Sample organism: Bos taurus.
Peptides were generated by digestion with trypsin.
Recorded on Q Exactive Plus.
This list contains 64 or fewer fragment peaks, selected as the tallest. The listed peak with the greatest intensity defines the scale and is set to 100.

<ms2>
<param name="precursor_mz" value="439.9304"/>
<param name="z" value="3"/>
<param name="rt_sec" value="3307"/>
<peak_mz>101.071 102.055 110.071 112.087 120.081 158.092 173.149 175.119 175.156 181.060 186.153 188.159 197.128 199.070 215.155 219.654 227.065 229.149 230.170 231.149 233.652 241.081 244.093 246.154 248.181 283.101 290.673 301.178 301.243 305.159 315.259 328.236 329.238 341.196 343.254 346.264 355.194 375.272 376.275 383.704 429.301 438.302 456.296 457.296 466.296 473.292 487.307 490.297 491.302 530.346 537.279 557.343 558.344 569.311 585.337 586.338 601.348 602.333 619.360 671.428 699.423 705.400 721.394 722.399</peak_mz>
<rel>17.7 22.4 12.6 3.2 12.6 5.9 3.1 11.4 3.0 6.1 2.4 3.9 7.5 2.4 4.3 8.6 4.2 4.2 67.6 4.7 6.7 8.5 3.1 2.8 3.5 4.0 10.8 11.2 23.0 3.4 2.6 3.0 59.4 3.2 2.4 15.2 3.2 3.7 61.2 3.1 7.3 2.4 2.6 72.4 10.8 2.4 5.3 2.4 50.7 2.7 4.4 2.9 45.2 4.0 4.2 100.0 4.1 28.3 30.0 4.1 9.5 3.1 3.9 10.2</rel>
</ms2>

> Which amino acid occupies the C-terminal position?
That is lysine (K).

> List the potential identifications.
[+229.1629]-VQELQDK[+229.1629]
Conf.: strong, 95%

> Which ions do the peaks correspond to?
b3	586.34
b2	457.30
tag ion	230.17
y1	376.28
b1	329.24
y2	491.30
a3	558.34
y3	619.36
y3-NH3	602.33
a1	301.24
Imm-E	102.06
Imm-Q	101.07
y3-H2O^2	301.18
b4	699.42
a2	429.30
y3-H2O	601.35
a4	671.43
b3-NH3	569.31
internal-QD	244.09
y2^2	246.15
y2-H2O	473.29

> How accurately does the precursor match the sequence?
The m/z calculates to 439.9308, so the error is -0.9 ppm.

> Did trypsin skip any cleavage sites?
None present.